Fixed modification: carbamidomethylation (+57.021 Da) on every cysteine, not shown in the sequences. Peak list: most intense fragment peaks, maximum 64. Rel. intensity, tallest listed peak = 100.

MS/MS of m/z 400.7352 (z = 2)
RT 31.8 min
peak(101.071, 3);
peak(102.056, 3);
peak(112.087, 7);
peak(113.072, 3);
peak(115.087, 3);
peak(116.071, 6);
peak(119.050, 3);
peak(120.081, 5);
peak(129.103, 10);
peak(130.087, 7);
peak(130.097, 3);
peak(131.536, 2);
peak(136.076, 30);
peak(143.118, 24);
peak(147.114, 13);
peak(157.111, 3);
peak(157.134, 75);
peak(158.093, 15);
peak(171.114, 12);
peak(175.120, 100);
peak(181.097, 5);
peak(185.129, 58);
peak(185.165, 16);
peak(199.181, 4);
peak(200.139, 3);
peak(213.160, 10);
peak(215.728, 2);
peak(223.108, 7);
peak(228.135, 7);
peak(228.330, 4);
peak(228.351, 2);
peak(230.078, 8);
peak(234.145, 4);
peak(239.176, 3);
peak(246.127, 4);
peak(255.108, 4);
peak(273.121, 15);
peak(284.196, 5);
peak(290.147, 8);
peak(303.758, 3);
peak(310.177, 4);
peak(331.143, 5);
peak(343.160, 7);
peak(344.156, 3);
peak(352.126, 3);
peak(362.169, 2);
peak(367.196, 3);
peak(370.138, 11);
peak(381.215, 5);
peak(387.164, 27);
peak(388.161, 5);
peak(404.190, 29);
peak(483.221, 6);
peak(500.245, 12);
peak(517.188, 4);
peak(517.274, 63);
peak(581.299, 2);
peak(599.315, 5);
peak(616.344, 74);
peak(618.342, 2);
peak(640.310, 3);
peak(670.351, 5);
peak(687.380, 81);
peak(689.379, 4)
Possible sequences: {"IAVLNDR": "99%"}
PTMs: none
Calculated monoisotopic mass: 799.4552 Da
Cleavages seen: 6 of 6
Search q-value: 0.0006
Observed mass: 799.456 Da
Peak identities:
immonium R-17	112.087
int. AV-28	143.118
y1-18	157.111
a2	157.134
y1-17	158.093
int. AV	171.114
y1	175.120
b2	185.129
int. VL-28	185.165
int. LN-28	200.139
int. VL	213.160
int. LN	228.135
int. ND	230.078
y2-17	273.121
b3	284.196
y2	290.147
int. LND	343.160
y3-17	387.164
y3	404.190
y4-17	500.245
y4	517.274
y5-17	599.315
y5	616.344
y6-17	670.351
y6	687.380

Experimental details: Derived from Drosophila melanogaster. Experimental condition: extract: affinity pull-down. Proteolytic enzyme: trypsin. Spectra from Q Exactive, fragmentation method HCD.